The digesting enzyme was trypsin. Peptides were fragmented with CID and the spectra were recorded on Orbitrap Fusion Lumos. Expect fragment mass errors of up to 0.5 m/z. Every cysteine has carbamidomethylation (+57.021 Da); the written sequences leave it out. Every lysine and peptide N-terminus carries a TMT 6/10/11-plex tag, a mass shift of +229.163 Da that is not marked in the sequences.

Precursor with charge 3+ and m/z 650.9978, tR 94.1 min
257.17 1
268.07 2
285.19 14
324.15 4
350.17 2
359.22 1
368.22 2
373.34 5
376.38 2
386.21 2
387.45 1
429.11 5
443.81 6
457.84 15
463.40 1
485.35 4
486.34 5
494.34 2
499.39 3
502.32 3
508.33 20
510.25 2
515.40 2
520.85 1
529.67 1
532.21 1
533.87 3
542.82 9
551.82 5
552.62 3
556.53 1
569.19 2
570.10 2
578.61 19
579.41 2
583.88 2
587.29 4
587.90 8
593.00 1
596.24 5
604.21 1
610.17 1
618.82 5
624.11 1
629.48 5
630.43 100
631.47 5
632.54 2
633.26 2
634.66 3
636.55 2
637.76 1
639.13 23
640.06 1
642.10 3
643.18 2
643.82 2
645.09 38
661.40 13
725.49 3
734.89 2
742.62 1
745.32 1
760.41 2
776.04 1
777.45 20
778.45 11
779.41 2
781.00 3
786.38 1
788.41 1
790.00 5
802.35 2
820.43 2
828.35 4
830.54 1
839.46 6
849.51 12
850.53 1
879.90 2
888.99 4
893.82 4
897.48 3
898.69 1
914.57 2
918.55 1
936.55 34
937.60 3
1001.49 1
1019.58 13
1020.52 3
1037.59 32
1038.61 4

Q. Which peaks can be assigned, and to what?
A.
mz,ion
373.34,y3
457.84,b6 2+
485.35,y4-NH3
502.32,y4
508.33,b7 2+
542.82,b8-H2O 2+
551.82,b8 2+
587.90,y10 2+
630.43,b4
645.09,precursor-H2O 3+
661.40,y11 2+
725.49,b11 2+
777.45,b5
778.45,y6
779.41,y6 isotope
790.00,b12 2+
839.46,b13 2+
849.51,y7
850.53,y7 isotope
888.99,b14 2+
914.57,b6
936.55,y8
937.60,y8 isotope
1019.58,y9-H2O
1037.59,y9
1038.61,y9 isotope

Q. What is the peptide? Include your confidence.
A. EGVDFHTSAEFEVVR
Match confidence: 99%

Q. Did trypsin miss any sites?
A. No, none.

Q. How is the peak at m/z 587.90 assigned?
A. At m/z 587.90: y10 2+, corresponding to the last 10 residues (HTSAEFEVVR), charge 2+.